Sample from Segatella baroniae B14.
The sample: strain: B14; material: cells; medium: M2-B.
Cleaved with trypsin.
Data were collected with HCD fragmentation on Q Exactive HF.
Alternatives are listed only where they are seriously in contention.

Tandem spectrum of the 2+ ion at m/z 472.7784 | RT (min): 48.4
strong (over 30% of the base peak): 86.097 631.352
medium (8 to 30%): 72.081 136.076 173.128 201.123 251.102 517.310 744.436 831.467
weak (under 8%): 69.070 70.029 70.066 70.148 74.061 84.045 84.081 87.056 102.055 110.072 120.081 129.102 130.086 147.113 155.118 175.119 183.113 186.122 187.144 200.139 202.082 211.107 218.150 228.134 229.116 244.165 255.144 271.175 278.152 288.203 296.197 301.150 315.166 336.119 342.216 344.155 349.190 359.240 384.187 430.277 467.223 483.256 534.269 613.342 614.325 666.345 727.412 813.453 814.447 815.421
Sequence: ISINSAAIR
How sure: 99%
Modifications: none
Molecular formula: C40H73N13O13
Theoretical neutral mass: 943.5451 Da
Mass error: -3.0 ppm
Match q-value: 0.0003
From protein: Imidazole glycerol phosphate synthase subunit HisF (hisF, D8DY87)
Organism: Segatella baroniae
Neutral mass: 943.542 Da
Marked peaks: 175.119 y1 | 288.203 y2 | 359.240 y3 | 430.277 y4 | 517.310 y5 | 631.352 y6 | 744.436 y7 | 831.467 y8 | 201.123 b2 | 271.175 y2-17 | 342.216 y3-17 | 613.342 y6-18 | 614.325 y6-17 | 727.412 y7-17 | 813.453 y8-18 | 814.447 y8-17 | 183.113 b2-18 | 296.197 b3-18 | 173.128 a2 | 200.139 int(IN-28) | 202.082 int(NS) | 228.134 int(IN) | 315.166 int(SIN) | 344.155 int(NSAA) | 86.097 imm. L/I | 87.056 imm. N